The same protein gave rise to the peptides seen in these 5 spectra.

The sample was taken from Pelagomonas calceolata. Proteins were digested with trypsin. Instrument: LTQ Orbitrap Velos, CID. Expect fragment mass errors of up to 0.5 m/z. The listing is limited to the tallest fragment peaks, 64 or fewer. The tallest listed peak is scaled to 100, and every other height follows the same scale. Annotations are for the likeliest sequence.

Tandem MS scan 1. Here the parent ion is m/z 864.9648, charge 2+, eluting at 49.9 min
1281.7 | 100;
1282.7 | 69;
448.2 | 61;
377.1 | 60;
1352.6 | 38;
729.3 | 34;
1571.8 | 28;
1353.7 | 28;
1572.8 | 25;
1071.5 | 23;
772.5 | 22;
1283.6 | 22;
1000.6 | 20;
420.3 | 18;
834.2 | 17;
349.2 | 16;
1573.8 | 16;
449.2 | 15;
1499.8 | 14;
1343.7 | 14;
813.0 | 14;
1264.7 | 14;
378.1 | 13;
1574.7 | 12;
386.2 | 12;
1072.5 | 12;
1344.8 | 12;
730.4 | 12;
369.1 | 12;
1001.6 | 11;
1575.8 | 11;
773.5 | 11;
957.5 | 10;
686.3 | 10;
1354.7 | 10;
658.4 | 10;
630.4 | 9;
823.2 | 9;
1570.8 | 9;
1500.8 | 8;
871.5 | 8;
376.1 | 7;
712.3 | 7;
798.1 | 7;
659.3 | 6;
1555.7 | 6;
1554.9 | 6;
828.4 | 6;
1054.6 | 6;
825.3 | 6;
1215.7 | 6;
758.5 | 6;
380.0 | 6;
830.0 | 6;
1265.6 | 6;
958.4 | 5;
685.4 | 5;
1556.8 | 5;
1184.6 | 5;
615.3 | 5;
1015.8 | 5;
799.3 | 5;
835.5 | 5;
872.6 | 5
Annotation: y11 at 1281.7, y11+i at 1282.7, b2 at 448.2, b1 at 377.1, y12 at 1352.6, y6 at 729.3, y12+i at 1353.7, y9 at 1071.5, b5 at 772.5, b7 at 1000.6, a2 at 420.3, a1 at 349.2, b2+i at 449.2, b10 at 1343.7, y11-17 at 1264.7, b1+i at 378.1, y3 at 386.2, y9+i at 1072.5, b10+i at 1344.8, y6+i at 730.4, y3-17 at 369.1, b7+i at 1001.6, b5+i at 773.5, y8 at 957.5, b4 at 658.4, a4 at 630.4, b6 at 871.5, y6-17 at 712.3, b12+i at 1555.7, b12 at 1554.9, y9-17 at 1054.6, b9 at 1215.7, y11-17+i at 1265.6, y8+i at 958.4, y10 at 1184.6, y5 at 615.3, b6+i at 872.6
Call: (+229.16)-FAPINVENTQPNR, 99%

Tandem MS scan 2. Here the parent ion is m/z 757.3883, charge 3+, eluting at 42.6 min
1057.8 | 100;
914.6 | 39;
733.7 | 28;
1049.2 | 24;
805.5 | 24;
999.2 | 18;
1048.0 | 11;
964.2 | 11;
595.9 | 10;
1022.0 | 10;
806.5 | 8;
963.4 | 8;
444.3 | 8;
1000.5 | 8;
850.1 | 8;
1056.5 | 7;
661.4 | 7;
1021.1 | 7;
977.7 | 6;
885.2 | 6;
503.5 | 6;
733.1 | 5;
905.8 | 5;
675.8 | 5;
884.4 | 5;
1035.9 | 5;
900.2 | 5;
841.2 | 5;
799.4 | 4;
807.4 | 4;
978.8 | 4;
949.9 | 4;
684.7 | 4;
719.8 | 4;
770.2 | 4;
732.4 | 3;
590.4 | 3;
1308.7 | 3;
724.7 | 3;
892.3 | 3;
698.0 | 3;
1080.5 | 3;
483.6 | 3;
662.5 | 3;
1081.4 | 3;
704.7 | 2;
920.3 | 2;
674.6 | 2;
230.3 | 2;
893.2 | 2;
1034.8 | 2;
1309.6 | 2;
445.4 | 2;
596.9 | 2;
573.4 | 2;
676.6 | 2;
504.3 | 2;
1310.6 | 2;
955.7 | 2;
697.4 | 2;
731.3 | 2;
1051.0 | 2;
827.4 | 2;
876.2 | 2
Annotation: b10(2+) at 733.7, y7 or y12(2+) at 805.5, b15(2+) at 999.2, b8(2+) at 595.9, b14(2+) at 963.4, y4 at 444.3, b5 at 661.4, y16(2+) at 977.7, b3 at 503.5, y14(2+) at 884.4, y11(2+) at 770.2, b6 at 732.4, b4 at 590.4, y9 at 1080.5, b5+i at 662.5, y8 at 920.3, y6 at 674.6, y4+i at 445.4, y5 at 573.4, b3+i at 504.3
Call: (+229.16)-SGESAATK(+229.16)C(+57.02)DMTEVAVR, 99%

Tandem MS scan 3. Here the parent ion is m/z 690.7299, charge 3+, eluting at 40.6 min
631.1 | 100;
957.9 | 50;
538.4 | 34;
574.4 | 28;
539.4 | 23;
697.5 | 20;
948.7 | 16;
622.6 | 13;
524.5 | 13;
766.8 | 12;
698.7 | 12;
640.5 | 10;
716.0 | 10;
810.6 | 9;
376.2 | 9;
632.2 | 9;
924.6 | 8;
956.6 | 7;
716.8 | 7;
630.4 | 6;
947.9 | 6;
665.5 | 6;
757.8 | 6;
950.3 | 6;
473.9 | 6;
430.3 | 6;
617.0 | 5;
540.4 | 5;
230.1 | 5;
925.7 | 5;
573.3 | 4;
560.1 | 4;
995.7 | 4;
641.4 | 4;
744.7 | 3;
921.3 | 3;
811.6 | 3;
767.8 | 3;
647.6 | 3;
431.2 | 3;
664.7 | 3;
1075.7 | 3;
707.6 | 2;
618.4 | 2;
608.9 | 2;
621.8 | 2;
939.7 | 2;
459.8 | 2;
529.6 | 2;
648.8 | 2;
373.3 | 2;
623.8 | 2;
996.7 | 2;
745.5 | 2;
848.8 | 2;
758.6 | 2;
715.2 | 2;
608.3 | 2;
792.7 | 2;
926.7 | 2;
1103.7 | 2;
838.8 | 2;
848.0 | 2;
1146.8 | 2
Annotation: b8(2+) at 631.1, b6(2+) at 538.4, y2 at 539.4, y4 at 697.5, b11(2+) at 766.8, y3 at 640.5, b10(2+) at 716.0, y5 at 810.6, y1 at 376.2, y6 at 924.6, b5(2+) at 473.9, b4(2+) at 430.3, y2+i at 540.4, y6+i at 925.7, y7 at 995.7, y3+i at 641.4, y5+i at 811.6, b6 at 1075.7, b8-18(2+) at 621.8, y7+i at 996.7, b7 at 1146.8
Call: (+229.16)-SK(+229.16)ANSEANLGTYK(+229.16), 99%

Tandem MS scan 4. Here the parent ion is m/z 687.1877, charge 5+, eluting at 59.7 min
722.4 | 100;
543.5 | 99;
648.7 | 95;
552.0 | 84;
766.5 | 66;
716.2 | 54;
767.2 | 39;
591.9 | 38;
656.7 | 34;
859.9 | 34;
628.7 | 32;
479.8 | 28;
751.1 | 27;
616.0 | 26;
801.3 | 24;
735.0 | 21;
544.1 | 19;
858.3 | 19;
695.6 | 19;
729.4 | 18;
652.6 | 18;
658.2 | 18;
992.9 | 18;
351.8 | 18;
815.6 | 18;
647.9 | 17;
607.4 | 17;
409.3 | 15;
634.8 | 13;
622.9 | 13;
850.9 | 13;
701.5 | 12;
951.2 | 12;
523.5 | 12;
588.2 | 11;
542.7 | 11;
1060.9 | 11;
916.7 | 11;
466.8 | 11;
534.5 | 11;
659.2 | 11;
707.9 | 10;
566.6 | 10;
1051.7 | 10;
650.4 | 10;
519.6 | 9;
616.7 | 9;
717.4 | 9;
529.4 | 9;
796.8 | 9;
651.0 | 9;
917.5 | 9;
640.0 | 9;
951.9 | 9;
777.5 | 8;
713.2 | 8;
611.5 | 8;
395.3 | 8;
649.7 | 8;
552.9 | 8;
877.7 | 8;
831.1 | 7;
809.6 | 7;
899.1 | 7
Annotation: b9(2+) at 722.4, b6(2+) at 543.5, b8(2+) at 648.7, y8(2+) at 552.0, y12(2+) at 766.5, y11(2+) at 716.2, b7(2+) at 591.9, y14(2+) at 859.9, y9(2+) at 616.0, b14(2+) at 951.2, y7(2+) at 523.5, y15(2+) at 916.7, y15(3+) at 611.5, y13(2+) at 831.1
Call: (+229.16)-VDK(+229.16)GVQPLFGTNGETVTQGIDDLGK(+229.16)R, 99%

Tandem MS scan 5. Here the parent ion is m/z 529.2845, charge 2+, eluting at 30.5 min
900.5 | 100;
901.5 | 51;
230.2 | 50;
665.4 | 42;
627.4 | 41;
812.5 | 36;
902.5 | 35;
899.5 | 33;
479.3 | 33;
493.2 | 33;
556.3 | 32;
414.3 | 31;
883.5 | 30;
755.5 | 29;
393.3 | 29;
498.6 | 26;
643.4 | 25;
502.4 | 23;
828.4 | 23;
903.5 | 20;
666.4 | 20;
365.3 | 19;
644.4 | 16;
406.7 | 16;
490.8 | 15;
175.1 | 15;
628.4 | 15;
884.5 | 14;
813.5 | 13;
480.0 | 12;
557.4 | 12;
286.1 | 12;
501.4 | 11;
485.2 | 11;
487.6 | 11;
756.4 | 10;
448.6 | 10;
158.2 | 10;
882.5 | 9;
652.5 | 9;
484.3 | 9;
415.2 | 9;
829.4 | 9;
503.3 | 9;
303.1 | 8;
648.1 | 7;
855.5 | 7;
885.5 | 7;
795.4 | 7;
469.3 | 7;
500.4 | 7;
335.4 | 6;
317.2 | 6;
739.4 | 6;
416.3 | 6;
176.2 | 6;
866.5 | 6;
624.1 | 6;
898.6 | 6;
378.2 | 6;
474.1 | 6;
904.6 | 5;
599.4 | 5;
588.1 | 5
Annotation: y6 at 665.4, b3 at 627.4, b5 at 812.5, b2 at 556.3, y4-17 at 414.3, b6 at 883.5, b4 at 755.5, b1 at 393.3, y5 at 502.4, y6+i at 666.4, a1 at 365.3, y1 at 175.1, b3+i at 628.4, b6+i at 884.5, b5+i at 813.5, b2+i at 557.4, b4+i at 756.4, y1-17 at 158.2, y4-17+i at 415.2, y5+i at 503.3, y3 at 303.1, a6 at 855.5, b5-17 at 795.4, b6-17 at 866.5, a3 at 599.4
Call: (+229.16)-YYAQGAR, 99%

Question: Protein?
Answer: Fructose-bisphosphate aldolase (PECAL_1P30670, A0A8J2S7Y7).

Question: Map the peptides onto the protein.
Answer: FAPINVENTQPNR (40-52), VDKGVQPLFGTNGETVTQGIDDLGKR (104-129), YYAQGAR (133-139), SGESAATKCDMTEVAVR (233-249), SKANSEANLGTYK (329-341).

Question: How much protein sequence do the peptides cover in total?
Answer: 21% (76 of 360 residues).